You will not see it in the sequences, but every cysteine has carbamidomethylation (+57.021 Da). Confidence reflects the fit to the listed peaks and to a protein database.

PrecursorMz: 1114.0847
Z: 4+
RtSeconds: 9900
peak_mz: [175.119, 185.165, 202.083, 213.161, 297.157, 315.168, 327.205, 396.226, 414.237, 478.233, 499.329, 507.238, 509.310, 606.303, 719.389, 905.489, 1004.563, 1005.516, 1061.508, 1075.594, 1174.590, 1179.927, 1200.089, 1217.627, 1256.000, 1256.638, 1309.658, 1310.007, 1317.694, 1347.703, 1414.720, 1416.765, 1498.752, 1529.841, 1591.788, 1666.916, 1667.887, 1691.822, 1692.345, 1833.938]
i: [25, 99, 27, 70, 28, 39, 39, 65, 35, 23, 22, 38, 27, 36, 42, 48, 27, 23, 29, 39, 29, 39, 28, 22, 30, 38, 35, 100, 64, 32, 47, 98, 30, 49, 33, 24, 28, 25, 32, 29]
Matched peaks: 175.119: y1 +R; 507.238: y4 +TAC; 606.303: y5 +V; 719.389: y6 +I; 905.489: y8 +SV; 1004.563: y9 +V; 1075.594: y10 +A; 1317.694: y12 +NQ; 1416.765: y13 +V; 1529.841: y14 +I; 1666.916: y15 +H; 1179.927: y32^3+; 1217.627: y33^3+ +L; 1309.658: y35^3+ +YI; 213.161: b2 +LV; 327.205: b3 +N; 414.237: b4 +S; 396.226: b4-H2O; 509.310: b5-H2O; 185.165: a2; 202.083: internal-NS; 297.157: internal-NSI-H2O; 315.168: internal-NSI; 478.233: internal-NSIY
Peptide call: LVNSIYILGVTVADHDNSINVFECIHIVNQAVSVIVTACR
ID confidence: fairly high, 90%
Calculated monoisotopic mass: 4452.2934 Da; Precursor mass error: +3.7 ppm; Matched intensity: 65%; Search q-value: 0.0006; Taxon: Arabidopsis thaliana

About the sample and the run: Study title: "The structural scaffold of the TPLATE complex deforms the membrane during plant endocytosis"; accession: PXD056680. Source organism: Arabidopsis thaliana. Digestion of the proteins employed trypsin.